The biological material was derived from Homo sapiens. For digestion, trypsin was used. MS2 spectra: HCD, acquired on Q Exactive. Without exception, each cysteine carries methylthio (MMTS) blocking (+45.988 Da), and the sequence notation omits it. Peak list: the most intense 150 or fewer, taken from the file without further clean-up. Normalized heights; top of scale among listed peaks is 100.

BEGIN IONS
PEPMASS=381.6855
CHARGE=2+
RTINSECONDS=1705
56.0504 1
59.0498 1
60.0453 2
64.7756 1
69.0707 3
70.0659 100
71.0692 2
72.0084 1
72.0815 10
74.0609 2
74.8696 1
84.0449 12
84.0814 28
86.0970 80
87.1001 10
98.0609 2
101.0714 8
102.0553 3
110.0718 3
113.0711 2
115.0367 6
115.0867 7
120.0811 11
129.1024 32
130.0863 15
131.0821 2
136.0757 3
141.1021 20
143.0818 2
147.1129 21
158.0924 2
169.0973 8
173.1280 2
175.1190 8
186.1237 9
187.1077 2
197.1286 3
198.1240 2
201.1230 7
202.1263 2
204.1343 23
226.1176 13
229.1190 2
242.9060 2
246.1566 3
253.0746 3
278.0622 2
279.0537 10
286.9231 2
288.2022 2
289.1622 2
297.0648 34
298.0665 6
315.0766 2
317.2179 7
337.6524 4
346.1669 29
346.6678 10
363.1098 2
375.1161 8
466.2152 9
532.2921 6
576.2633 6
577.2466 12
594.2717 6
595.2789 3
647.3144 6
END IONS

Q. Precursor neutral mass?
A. Evaluating 2 × (m/z − 1.00728) gives 761.356 Da.

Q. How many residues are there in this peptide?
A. Residue count: 7.

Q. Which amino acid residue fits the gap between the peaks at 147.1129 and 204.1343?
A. Delta = 57.0214; match: glycine (G) (residue mass 57.0215).

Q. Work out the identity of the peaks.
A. y1 147.1129 | y2 204.1343 | y3 317.2179 | y4 466.2152 | y5 594.2717 | y6^2+ 346.1669 | b2 169.0973 | y1-H2O 129.1024 | y1-NH3 130.0863 | y2-H2O 186.1237 | y2-NH3 187.1077 | y5-NH3 577.2466 | y6-NH3^2+ 337.6524 | a2 141.1021 | int PQ-CO 198.1240 | int PQ 226.1176 | int QC 278.0622 | int PQC 375.1161 | Imm-P 70.0659 | Imm-Q-NH3 84.0449 | Imm-K-NH3 84.0814 | Imm-L/I 86.0970 | Imm-Q 101.0714 | Imm-P M+1 71.0692 | Imm-L/I M+1 87.1001 | y6^2+ M+1 346.6678 | y5 M+1 595.2789

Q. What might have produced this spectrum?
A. APQCLGK 99%

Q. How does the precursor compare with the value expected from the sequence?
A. The calculated value is m/z 381.6855, and the resulting error is 0.0 ppm.

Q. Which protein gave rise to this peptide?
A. Heterogeneous nuclear ribonucleoprotein U (HNRNPU, Q00839), residues 559 to 565.

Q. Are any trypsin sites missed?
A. It has none.